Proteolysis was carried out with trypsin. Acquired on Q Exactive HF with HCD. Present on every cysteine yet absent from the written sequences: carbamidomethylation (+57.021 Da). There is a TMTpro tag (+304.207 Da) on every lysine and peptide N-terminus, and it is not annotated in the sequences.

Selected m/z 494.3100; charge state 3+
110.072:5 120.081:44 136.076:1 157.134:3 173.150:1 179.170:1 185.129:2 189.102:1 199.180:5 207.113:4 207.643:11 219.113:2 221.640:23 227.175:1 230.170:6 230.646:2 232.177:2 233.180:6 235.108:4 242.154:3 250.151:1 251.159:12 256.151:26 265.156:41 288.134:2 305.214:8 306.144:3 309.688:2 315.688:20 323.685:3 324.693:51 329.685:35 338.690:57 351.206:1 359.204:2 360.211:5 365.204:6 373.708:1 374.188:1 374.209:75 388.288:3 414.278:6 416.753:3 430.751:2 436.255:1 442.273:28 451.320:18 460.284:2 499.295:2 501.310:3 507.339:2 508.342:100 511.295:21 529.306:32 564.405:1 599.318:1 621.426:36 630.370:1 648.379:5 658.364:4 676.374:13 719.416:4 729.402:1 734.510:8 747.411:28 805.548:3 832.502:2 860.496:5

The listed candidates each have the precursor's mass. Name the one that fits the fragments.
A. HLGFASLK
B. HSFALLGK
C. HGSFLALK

B.

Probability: 99%
Peak assignments: 508.342 -> y2, 374.209 -> b4(2+), 338.690 -> b3(2+), 120.081 -> Imm-F, 265.156 -> b2(2+), 621.426 -> y3, 329.685 -> b3-H2O(2+), 529.306 -> b2, 442.273 -> b1, 747.411 -> b4, 256.151 -> b2-H2O(2+), 221.640 -> b1(2+), 511.295 -> b2-H2O, 451.320 -> y1, 676.374 -> b3, 305.214 -> cleaved tag, 734.510 -> y4, 414.278 -> a1, 365.204 -> b4-H2O(2+), 110.072 -> Imm-H, 860.496 -> b5, 199.180 -> internal LL-CO, 648.379 -> a3, 719.416 -> a4, 658.364 -> b3-H2O, 207.113 -> internal SF-CO, 235.108 -> internal SF, 157.134 -> internal AL-CO, 306.144 -> internal SFA, 501.310 -> a2, 805.548 -> y5, 430.751 -> b5(2+), 219.113 -> internal FA, 288.134 -> internal SFA-H2O, 185.129 -> internal AL, 832.502 -> a5, 227.175 -> internal LL, 729.402 -> b4-H2O